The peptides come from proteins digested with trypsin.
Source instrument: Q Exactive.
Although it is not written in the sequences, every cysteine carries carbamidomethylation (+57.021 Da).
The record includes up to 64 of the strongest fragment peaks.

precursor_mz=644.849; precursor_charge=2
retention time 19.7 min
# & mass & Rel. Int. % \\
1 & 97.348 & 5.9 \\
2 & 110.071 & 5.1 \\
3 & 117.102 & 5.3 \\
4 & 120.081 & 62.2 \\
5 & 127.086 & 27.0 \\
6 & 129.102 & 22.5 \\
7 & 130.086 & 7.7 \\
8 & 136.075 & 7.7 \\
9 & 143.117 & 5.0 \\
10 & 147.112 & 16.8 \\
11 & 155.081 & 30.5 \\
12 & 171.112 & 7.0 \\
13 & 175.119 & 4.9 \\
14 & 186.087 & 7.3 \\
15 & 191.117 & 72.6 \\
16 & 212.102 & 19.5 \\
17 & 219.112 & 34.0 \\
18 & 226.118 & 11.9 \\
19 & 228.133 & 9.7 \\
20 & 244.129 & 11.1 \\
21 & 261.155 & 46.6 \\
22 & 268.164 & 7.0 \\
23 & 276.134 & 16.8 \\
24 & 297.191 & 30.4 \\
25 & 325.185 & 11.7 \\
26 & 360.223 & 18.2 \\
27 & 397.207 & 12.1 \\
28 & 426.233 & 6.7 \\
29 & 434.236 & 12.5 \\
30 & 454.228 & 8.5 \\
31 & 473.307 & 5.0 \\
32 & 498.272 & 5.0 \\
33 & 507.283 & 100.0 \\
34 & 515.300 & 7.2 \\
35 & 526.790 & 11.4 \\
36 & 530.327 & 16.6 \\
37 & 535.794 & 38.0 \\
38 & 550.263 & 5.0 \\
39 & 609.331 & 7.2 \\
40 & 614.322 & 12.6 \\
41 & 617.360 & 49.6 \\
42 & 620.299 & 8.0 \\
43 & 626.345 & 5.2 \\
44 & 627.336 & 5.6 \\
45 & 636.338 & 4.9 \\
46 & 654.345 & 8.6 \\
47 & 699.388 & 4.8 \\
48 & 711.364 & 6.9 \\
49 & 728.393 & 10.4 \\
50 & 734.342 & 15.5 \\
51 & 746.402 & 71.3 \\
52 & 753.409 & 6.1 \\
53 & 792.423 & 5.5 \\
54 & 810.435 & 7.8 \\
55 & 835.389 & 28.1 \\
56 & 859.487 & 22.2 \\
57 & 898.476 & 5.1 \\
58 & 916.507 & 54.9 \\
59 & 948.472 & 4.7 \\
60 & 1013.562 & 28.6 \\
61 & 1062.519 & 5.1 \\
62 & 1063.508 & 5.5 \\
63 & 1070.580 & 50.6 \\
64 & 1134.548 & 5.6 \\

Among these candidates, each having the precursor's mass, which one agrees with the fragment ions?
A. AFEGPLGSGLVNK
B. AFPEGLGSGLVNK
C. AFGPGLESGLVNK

Answer: C
Matched b and y ions by option: 10 for A, 10 for B and 16 for C.

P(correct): 99%
Annotated peaks: 147.112 y1; 261.155 y2; 360.223 y3; 473.307 y4; 530.327 y5; 617.360 y6; 746.402 y7; 859.487 y8; 916.507 y9; 1013.562 y10; 507.283 y10^2; 1070.580 y11; 535.794 y11^2; 609.331 y12^2; 219.112 b2; 276.134 b3; 129.102 y1-H2O; 130.086 y1-NH3; 244.129 y2-NH3; 728.393 y7-H2O; 526.790 y11-H2O^2; 191.117 a2; 636.338 parent-NH3^2; 127.086 int. GP-CO; 143.117 int. GL-CO; 155.081 int. GP; 171.112 int. GL; 212.102 int. GPG; 268.164 int. PGL; 325.185 int. GPGL; 397.207 int. PGLE; 120.081 imm(F)
Probable second peptide in the scan: VQNATLAVANITNADSATR, charge 3, m/z 644.01; its peaks: 175.119 y1; 228.133 b2; 434.236 y4; 620.299 y6; 734.342 y7; 835.389 y8; 948.472 y9; 1062.519 y10